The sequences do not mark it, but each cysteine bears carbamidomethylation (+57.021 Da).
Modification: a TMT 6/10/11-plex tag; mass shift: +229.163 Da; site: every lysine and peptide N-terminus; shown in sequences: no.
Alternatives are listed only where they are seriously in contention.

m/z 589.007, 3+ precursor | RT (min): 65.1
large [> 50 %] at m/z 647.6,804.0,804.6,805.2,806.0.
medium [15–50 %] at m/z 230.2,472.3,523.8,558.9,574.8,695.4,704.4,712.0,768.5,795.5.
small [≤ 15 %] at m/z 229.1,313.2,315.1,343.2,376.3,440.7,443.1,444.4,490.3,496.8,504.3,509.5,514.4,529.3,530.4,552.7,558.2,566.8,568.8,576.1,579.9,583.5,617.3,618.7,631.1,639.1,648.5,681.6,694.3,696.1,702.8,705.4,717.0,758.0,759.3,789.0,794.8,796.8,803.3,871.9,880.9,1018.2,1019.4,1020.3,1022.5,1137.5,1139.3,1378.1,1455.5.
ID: unknown

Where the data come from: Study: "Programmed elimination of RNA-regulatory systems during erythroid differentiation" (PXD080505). The study covers Homo sapiens and Mus musculus. The sample: material: sorted blood reticulocytes; method: TMT multiplexed, SPS-MS3 with FAIMS; fraction: BPRP fraction 12. Proteins were digested with trypsin. Fragment ions were generated by CID. The fragment scans are low resolution (about ±0.5 m/z).